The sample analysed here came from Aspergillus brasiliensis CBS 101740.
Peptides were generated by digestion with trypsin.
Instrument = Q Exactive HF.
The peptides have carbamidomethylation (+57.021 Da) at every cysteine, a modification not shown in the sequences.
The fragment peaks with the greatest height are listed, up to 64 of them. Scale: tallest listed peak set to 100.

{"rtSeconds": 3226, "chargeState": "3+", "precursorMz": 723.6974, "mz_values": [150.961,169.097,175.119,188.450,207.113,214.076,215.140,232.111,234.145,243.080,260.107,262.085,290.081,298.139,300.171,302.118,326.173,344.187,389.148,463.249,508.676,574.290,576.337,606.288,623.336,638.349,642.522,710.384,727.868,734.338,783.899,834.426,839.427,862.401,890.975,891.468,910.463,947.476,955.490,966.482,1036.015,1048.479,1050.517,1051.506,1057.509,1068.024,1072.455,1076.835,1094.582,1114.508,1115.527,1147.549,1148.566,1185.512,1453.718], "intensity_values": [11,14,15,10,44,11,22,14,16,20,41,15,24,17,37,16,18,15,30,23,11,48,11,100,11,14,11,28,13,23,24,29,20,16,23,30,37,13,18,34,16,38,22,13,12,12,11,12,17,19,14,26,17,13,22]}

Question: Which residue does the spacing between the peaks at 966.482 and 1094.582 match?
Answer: The peaks are 128.100 apart, matching lysine (K) with residue mass 128.095.

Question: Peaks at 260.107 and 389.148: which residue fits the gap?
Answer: For a gap of 129.041, the match is glutamate (E), with residue mass 129.043.

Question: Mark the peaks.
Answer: 234.145 (y2+), 463.249 (y4+), 576.337 (y5+), 966.482 (y9+), 1094.582 (y10+), 1453.718 (y13+), 783.899 (y14++), 834.426 (y15++), 890.975 (y16++), 955.490 (y17++), 260.107 (b2+), 389.148 (b3+), 344.187 (y3-H2O+), 891.468 (y8-H2O+), 232.111 (a2+)

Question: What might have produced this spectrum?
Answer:
1) VCEITLTEEKGAFDITQSK - 0.99

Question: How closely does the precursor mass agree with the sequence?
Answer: Theoretical m/z 723.6963; mass error +1.5 ppm.

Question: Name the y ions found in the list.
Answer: y2, y4, y5, y9, y10, y13, y14, y15, y16 and y17.